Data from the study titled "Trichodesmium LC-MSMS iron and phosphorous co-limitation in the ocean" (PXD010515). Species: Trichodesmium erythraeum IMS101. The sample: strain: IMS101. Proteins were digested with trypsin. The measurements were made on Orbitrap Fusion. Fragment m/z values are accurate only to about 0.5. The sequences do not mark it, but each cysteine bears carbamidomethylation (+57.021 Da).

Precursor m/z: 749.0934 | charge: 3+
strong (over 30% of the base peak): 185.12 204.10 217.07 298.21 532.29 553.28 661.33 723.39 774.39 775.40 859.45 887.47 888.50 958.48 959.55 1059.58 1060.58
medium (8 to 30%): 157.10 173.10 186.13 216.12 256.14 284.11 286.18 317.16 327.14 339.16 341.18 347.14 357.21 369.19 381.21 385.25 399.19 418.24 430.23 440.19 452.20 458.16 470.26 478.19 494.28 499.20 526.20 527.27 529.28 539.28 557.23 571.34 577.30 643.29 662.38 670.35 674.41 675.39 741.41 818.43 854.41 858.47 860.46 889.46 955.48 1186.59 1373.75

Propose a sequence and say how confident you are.
1. LAIATTSTITNVTALLENTLGK | confident

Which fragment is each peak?
204.10 (y2 +GK) | 317.16 (y3 +L) | 418.24 (y4 +T) | 532.29 (y5 +N) | 661.33 (y6 +E) | 774.39 (y7 +L) | 887.47 (y8 +L) | 958.48 (y9 +A) | 1059.58 (y10 +T) | 1373.75 (y13 +TNV) | 185.12 (b2 +LA) | 298.21 (b3 +I) | 369.19 (b4 +A) | 470.26 (b5 +T) | 571.34 (b6 +T) | 1186.59 (b12) | 643.29 (y6-H2O) | 452.20 (b5-H2O) | 553.28 (b6-H2O) | 741.41 (b8-H2O) | 854.41 (b9-H2O) | 955.48 (b10-H2O) | 157.10 (a2) | 341.18 (a4) | 662.38 (y6 iso1) | 775.40 (y7 iso1) | 959.55 (y9 iso1) | 1060.58 (y10 iso1)

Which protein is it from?
HAD-superfamily hydrolase, subfamily IA, variant 3 (Tery_4648, Q10VV6), residues 119 to 140.

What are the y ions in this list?
y2, y3, y4, y5, y6, y7, y8, y9, y10 and y13.